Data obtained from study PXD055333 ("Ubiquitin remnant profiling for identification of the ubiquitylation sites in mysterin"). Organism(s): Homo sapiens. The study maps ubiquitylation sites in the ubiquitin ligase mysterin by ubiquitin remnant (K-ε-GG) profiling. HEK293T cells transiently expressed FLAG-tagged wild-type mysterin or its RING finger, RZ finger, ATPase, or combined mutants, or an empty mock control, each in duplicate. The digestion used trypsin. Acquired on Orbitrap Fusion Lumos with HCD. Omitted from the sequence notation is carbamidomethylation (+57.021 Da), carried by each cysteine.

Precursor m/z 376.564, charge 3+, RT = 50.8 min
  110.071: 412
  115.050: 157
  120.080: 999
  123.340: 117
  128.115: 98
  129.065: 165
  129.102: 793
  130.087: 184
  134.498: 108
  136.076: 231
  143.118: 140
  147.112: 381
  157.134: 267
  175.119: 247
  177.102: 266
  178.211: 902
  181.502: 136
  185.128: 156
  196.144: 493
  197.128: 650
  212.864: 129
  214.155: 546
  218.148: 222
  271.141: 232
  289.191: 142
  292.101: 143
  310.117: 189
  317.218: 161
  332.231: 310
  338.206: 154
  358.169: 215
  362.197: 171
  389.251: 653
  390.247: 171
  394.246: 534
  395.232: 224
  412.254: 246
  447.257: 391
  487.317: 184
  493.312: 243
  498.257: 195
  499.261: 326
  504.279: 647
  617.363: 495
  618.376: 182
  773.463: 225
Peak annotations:
y(1) +K 147.112
y(2) +K[GG] 389.251
y(3) +D 504.279
y(4) +I 617.363
y(6) +GV 773.463
b(4) 412.254
y(1)-H2O 129.102
y(1)-NH3 130.087
b(3)-NH3 338.206
b(4)-H2O 394.246
b(4)-NH3 395.232
b(5)-H2O 493.312
a(2) 214.155
Peptide: QILGVIDK[GG]K
Estimated confidence: 0.99
Alternative assignments: n/a
Formula: C50H90N14O15 | Theoretical neutral mass: 1126.6710 Da | Share of listed intensity explained: 37% | Bond coverage: 6 of 8 | Protein: Caprin-1 (CAPRIN1, Q14444) | Residues: 56-64